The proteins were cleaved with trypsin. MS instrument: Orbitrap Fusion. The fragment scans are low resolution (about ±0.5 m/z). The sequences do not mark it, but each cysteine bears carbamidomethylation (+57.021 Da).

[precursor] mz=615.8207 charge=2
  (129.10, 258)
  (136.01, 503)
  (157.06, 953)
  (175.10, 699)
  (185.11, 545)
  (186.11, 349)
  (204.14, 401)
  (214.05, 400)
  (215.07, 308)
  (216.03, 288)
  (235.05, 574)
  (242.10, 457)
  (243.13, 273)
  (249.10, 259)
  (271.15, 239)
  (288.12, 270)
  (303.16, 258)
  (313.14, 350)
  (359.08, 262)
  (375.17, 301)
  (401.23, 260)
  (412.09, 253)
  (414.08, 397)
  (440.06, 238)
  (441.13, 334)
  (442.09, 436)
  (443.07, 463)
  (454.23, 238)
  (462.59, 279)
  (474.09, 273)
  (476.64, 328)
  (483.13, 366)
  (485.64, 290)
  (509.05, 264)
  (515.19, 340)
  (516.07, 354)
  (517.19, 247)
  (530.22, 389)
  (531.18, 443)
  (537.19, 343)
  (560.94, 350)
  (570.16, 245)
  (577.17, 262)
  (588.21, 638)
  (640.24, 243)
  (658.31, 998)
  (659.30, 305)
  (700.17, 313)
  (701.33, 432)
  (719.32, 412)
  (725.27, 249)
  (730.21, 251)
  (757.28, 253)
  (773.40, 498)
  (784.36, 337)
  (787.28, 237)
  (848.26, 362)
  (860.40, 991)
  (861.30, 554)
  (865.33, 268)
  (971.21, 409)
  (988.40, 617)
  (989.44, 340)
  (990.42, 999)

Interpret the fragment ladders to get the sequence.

The uncharged mass of the precursor at m/z 615.8207 (2+) is 1229.627 Da.

y ions, from the C-terminus, starting at water plus a proton (19.018):
y1 175.10: +156.08 = R
y2 288.12: +113.02 = L/I
y3 401.23: +113.11 = L/I
y4 530.22: +128.99 = E
y ion 658.31: +128.09 = possibly K/Q, or A + G
y ion 773.40: +115.09 = D
y ion 860.40: +87.00 = S
y ion 988.40: +128.00 = K/Q
Beyond the last y ion, up to the whole peptide (MH+): 242.23 = possibly E + L/I, or K/Q + N

b ladder, read from the N-terminal end, beginning with a proton (1.007):
b2 243.13: +242.12 = possibly E + L/I, or K/Q + N
b ion 701.33: +458.20 = an unresolved gap

Combined: [242.12](K/Q)SD[128.09]ELLR. These steps give only the mass of each gap. I and L are not distinguished.

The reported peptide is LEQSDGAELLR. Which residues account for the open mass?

242.12: LE, 242.127 by calculation
128.09: GA, 128.059 by calculation
Whole peptide: calculated 1229.625 Da, measured 1229.627.

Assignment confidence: confident
Peaks accounted for: y1 = 175.10, y2 = 288.12, y3 = 401.23, y4 = 530.22, y6 = 658.31, y7 = 773.40, y8 = 860.40, y9 = 988.40, b2 = 243.13, b7 = 701.33, y1-H2O = 157.06, y2-NH3 = 271.15, b4-H2O = 440.06, b4-NH3 = 441.13, y6 M+1 = 659.30, y8 M+1 = 861.30, y9 M+1 = 989.44